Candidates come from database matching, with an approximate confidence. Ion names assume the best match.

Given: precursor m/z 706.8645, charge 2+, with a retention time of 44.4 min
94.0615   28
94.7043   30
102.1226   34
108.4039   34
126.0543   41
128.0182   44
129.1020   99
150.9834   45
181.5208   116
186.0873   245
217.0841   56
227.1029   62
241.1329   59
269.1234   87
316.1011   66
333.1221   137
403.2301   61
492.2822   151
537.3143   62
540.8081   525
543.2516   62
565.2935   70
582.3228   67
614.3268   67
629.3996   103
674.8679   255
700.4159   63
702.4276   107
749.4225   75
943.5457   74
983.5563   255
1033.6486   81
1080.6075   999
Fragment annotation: 403.2301 -> y4 | 629.3996 -> y6 | 983.5563 -> y9 | 492.2822 -> y9++ | 1080.6075 -> y10 | 540.8081 -> y10++ | 614.3268 -> y11++ | 186.0873 -> b2 | 333.1221 -> b3 | 129.1020 -> y1-H2O | 582.3228 -> y11-CH4SO++ | 269.1234 -> b3-CH4SO | 316.1011 -> b3-NH3 | 674.8679 -> precursor-CH4SO++ | 227.1029 -> int PE
Top candidate: ANM[Oxidation]PPEQLLANAK - 90%
Modified residues: oxidation on M3
Chemical formula: C60H101N17O20S
Precursor mass error: +1.1 ppm
Intensity explained: 75%
Cleavages seen: 5 of 12
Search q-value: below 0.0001
Neutral mass: 1411.714 Da
Residues the ladder does not order: A1-N2, P5-Q7, A10-K13

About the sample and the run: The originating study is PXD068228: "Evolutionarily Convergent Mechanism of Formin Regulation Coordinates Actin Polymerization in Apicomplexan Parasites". The sample was taken from Toxoplasma gondii ME49. Recorded for this sample: strain: ME49; extract: in-gel tryptic digest. Proteins were cut into peptides with trypsin. These spectra were measured on Orbitrap Eclipse.